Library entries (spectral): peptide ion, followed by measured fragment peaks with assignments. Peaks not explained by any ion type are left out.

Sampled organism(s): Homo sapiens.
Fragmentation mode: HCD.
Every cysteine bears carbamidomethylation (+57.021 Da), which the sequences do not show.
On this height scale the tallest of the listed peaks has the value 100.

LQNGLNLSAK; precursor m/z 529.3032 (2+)
101.072	15	immonium Q
129.103	100	y1-H2O
130.087	22	y1-NH3
147.113	51	y1
200.141	10	y2-H2O
201.123	24	y2-NH3
218.150	31	y2
225.124	45	b2-NH3
242.150	63	b2
285.156	26	int. NGL
305.182	47	y3
399.197	16	int. NGLN
418.267	23	y4
463.758	30	y9-H2O++
532.308	35	y5
623.319	10	b6-NH3
645.396	9	y6
702.417	34	y7
799.428	15	y8-NH3
816.458	94	y8
927.491	31	y9-NH3
Match probability: 0.99

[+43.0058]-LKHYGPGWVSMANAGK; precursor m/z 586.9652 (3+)
129.103	20	a1
130.086	8	y1-NH3
136.076	12	immonium Y
147.113	15	y1
159.092	30	immonium W
187.109	5	y2-NH3
191.085	4	int. SM-CO
204.134	6	y2
219.080	3	int. SM
275.172	9	y3
389.214	8	y4
422.254	4	b3
460.252	22	y5
483.236	11	b8-NH3++
491.749	15	b8++
541.287	4	b9++
585.312	4	b4
591.293	21	y6
642.335	7	b5
660.310	4	y7-H2O
678.323	100	y7
777.392	26	y8
779.387	7	b7-NH3
796.408	14	b7
954.495	6	a8
963.475	4	y9
965.463	4	b8-NH3
982.492	18	b8
1020.487	3	y10
Match probability: 0.99